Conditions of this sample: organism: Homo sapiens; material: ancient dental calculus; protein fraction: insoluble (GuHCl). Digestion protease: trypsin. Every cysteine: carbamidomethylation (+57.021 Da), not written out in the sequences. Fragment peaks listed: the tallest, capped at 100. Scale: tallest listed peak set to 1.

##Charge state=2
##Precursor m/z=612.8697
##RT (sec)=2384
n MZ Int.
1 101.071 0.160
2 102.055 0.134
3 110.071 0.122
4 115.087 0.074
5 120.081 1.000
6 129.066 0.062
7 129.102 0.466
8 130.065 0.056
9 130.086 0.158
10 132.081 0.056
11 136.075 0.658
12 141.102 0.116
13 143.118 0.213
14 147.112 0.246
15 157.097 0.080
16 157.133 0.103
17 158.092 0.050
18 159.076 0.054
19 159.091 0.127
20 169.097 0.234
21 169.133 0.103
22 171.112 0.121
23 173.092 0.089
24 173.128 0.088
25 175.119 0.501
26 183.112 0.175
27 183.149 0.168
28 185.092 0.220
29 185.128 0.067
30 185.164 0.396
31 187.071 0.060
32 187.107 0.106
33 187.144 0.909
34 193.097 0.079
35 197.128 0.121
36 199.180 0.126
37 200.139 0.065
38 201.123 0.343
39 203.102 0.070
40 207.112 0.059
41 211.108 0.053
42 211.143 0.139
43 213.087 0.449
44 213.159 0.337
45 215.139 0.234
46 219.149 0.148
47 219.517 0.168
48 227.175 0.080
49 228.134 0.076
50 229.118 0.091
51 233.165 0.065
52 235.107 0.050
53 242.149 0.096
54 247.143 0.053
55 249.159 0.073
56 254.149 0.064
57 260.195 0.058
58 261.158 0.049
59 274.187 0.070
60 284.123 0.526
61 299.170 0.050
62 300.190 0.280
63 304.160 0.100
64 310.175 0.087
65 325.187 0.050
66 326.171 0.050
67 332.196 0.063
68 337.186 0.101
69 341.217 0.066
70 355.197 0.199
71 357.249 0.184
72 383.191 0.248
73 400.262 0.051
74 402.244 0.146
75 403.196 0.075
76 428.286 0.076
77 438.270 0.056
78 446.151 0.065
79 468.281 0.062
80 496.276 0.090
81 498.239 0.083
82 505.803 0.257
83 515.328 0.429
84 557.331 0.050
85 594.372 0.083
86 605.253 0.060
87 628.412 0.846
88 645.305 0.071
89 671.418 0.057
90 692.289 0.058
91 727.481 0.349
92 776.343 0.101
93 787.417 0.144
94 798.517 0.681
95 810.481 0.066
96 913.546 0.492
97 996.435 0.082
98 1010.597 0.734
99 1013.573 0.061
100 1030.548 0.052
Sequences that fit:
#1 TLPDAVLIQVR, 99%
Elemental formula: C55H97N15O16
Matched intensity: 39%
Order taken from the database: T1-L2
What each peak is: 175.119 (y1) | 274.187 (y2) | 402.244 (y3) | 515.328 (y4) | 628.412 (y5) | 727.481 (y6) | 798.517 (y7) | 913.546 (y8) | 1010.597 (y9) | 505.803 (y9²⁺) | 215.139 (b2) | 158.092 (y1-NH3) | 197.128 (b2-H2O) | 187.144 (a2) | 284.123 (int. PDA) | 326.171 (int. LPD) | 341.217 (int. IQV) | 383.191 (int. PDAV) | 496.276 (int. PDAVL) | 101.071 (imm Q)